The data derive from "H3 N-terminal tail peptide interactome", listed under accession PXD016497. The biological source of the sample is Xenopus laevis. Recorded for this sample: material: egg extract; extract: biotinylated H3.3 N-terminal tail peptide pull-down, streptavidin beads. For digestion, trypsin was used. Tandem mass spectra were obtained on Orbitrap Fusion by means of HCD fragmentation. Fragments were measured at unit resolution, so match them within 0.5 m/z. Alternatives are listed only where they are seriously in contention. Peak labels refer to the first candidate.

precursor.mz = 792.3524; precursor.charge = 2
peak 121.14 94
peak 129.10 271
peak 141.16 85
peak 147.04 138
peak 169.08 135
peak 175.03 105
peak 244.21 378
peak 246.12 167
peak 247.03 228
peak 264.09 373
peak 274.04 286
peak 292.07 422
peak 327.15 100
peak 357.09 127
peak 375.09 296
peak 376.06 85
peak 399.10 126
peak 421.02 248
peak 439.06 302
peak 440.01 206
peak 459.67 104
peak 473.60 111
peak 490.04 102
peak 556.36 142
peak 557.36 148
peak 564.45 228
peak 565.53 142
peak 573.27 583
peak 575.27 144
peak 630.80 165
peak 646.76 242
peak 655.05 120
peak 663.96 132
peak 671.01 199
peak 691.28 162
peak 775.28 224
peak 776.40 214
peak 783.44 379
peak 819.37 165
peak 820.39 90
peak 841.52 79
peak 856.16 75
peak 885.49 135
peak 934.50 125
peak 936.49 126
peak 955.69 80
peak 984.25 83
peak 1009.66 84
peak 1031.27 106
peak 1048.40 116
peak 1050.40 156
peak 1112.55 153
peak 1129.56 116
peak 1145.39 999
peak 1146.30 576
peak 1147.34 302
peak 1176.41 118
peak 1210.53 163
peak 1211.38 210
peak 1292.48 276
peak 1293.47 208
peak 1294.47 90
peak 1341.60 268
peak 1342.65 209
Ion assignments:
| m/z | ion |
|---|---|
| 147.04 | y1 +K |
| 575.27 | y6 |
| 819.37 | y8 +ED |
| 934.50 | y9 +D |
| 1048.40 | y10 +N |
| 1145.39 | y11 +P |
| 573.27 | y11++ |
| 1292.48 | y12 +F |
| 646.76 | y12++ |
| 292.07 | b2 +QY |
| 439.06 | b3 +F |
| 129.10 | y1-H2O |
| 1031.27 | y10-NH3 |
| 274.04 | b2-H2O |
| 421.02 | b3-H2O |
| 264.09 | a2 |
| 783.44 | precursor-H2O++ |
| 820.39 | y8 isotope |
| 1146.30 | y11 isotope |
| 1293.47 | y12 isotope |
Matches:
1) QYFPNDEDQTGAAK (very strong, 98%)
Modified residues: none | Molecular formula: C68H98N18O26 | Bonds covered: 7 of 13 | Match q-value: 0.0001 | Neutral mass: 1582.690 Da